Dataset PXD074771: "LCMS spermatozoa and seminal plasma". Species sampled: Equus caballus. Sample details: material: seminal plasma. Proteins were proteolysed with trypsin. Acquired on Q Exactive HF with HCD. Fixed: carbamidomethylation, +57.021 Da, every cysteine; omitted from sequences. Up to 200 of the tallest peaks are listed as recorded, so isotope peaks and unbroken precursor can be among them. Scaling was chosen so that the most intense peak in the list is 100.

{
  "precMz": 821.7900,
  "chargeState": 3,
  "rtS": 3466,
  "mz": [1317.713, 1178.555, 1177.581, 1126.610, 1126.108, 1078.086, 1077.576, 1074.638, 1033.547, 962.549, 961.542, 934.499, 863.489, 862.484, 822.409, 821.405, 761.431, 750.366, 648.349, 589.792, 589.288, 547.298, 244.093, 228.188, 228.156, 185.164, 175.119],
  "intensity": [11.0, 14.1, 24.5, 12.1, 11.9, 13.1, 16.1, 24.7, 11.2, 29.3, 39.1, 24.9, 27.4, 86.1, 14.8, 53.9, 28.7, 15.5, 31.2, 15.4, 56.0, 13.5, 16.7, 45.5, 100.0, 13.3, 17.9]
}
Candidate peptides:
* VLPPPSEELALNELVTLTCLVR [0.99]
Theoretical neutral mass: 2462.3454 Da
Error: +1.1 ppm
Explained intensity: 53%
Precursor neutral mass: 2462.348 Da
Peaks accounted for: 175.119 -> y1, 547.298 -> y4, 648.349 -> y5, 761.431 -> y6, 862.484 -> y7, 961.542 -> y8, 1074.638 -> y9, 1317.713 -> y11, 1077.576 -> y19 2+, 1126.108 -> y20 2+, 1033.547 -> b10, 185.164 -> a2, 244.093 -> int. NE, 863.489 -> y7 iso1, 962.549 -> y8 iso1, 1078.086 -> y19 2+ iso1, 1126.610 -> y20 2+ iso1